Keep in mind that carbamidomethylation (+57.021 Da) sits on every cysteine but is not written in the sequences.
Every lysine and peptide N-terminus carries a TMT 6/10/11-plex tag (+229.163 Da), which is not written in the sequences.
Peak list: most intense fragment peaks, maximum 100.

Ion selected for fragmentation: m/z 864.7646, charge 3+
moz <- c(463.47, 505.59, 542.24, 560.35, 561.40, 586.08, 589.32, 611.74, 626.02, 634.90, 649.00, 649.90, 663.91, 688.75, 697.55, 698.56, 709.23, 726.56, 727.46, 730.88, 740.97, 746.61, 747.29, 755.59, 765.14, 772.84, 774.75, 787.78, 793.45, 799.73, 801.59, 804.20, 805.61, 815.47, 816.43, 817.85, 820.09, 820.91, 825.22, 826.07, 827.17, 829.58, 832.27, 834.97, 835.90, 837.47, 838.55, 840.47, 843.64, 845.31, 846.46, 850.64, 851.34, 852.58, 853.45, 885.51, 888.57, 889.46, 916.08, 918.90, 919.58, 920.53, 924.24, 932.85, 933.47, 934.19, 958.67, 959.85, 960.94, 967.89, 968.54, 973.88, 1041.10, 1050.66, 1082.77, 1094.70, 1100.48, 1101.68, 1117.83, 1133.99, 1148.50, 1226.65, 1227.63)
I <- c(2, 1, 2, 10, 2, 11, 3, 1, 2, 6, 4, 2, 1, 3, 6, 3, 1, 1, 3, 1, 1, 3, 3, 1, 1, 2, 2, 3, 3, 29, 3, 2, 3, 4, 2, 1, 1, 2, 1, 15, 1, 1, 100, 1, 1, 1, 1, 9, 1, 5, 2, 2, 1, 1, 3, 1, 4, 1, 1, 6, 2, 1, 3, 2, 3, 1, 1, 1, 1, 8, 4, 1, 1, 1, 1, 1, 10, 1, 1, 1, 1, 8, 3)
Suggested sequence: TEEVLSPDGS[Phospho]PSKS[Phospho]PSK (0.95)
Mods: phosphorylation on S10 and phosphorylation on S14
Theoretical neutral mass: 2591.2741 Da
Share of listed intensity explained: 50%
Cleavages seen: 7 of 16
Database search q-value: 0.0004
Source protein: Gamma-adducin (Add3, Q9QYB5)
Taxon: Mus musculus
Order not shown by the fragments: T1-E3, V4-L5, P7-D8, G9-S10, P11-K13, P15-K17
Interpreted peaks:
- 560.35: y3 +PSK
- 727.46: y4 +S[Phospho]
- 634.90: y7 2+ +PSK
- 589.32: b3 +TEE
- 801.59: b5 +VL
- 888.57: b6 +S
- 1100.48: b8 +PD
- 933.47: b13 2+
- 586.08: y7-H3PO4 2+
- 1226.65: b10-H3PO4
- 967.89: b14-H3PO4 2+
- 832.27: precursor-H3PO4 3+
- 889.46: b6 isotope
- 1101.68: b8 isotope
- 1227.63: b10-H3PO4 isotope

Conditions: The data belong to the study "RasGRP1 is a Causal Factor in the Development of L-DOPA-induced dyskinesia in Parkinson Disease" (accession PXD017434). Species: Mus musculus. Recorded for this sample: material: striatum; treatment: L-DOPA; extract: phosphopeptide enrichment (Fe-NTA). Protein digestion was performed with trypsin. Instrument: Orbitrap Fusion; fragmentation: CID. MS2 resolution: low (0.5 m/z tolerance).